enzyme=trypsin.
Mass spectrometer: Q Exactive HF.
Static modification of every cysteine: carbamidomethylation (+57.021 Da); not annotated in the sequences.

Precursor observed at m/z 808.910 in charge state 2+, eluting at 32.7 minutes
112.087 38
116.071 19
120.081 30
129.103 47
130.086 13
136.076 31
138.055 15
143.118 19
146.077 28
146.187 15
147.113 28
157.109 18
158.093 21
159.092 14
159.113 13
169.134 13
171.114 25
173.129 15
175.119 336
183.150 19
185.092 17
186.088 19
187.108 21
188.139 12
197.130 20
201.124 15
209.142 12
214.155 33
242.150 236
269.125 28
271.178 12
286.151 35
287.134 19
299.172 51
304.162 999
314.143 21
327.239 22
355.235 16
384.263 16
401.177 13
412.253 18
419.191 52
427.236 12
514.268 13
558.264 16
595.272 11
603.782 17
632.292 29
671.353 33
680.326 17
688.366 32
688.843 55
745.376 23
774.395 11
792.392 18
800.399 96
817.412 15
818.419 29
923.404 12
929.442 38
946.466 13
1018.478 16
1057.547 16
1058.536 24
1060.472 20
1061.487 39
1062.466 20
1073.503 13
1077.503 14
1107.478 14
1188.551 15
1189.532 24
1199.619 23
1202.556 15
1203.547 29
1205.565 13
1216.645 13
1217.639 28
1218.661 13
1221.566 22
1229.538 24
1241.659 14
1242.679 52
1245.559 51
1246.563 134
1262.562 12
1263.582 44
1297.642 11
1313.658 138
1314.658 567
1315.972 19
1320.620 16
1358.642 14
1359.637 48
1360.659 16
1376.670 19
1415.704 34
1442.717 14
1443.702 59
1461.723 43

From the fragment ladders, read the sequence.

The precursor sits at m/z 808.910 with charge 2+, so the neutral mass is 1615.805 Da.

Take water plus a proton (19.018) as the start and read the y series from the C-terminus:
y1 175.119: +156.101 = R
y2 304.162: +129.043 = E
y3 419.191: +115.029 = D
y5 688.366: +269.175 = a gap, perhaps L/I + R
y6 817.412: +129.046 = E
y7 946.466: +129.054 = E
y8 1077.503: +131.037 = M
y9 1205.565: +128.062 = Q
Remaining mass between the last y ion and MH+: 411.25 = a gap, not read here

b-ion ladder, read starting at the N-terminus, from a single proton (1.007):
b? 242.150: +241.143 = a gap, perhaps L/I + Q
b? 355.235: +113.085 = L/I
b? 412.253: +57.018 = G
b? 671.353: +259.100 = a gap, perhaps C(+57.02) + V, or M + Q
b? 800.399: +129.046 = E
b? 929.442: +129.043 = E
b? 1313.658: +384.216 = a gap, not read here
b? 1442.717: +129.059 = E
Taking water and the last b ion from MH+ leaves 156.09 = R

These singly charged ions give only part of the sequence: {241.143}LGQMEE{269.175}DER. Each L may be isoleucine.

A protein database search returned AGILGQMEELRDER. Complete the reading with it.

Gap 241.143 -> AGI (241.143)
Gap 269.175 -> LR (269.185)
Its calculated mass is 1615.799 Da, and the precursor gives 1615.805.

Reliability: 0.99
Fragment ions: 175.119 -> y1, 304.162 -> y2, 419.191 -> y3, 688.366 -> y5, 817.412 -> y6, 946.466 -> y7, 1077.503 -> y8, 1205.565 -> y9, 1262.562 -> y10, 242.150 -> b3, 355.235 -> b4, 412.253 -> b5, 671.353 -> b7, 800.399 -> b8, 929.442 -> b9, 1313.658 -> b12, 1442.717 -> b13, 157.109 -> y1-H2O, 158.093 -> y1-NH3, 286.151 -> y2-H2O, 287.134 -> y2-NH3, 401.177 -> y3-H2O, 558.264 -> y4-NH3, 1060.472 -> y8-NH3, 1188.551 -> y9-NH3, 1245.559 -> y10-NH3, 1358.642 -> y11-NH3, 214.155 -> a3, 327.239 -> a4, 384.263 -> a5, 143.118 -> internal GI-CO, 171.114 -> internal GI, 186.088 -> internal GQ, 299.172 -> internal LGQ, 112.087 -> immonium R-NH3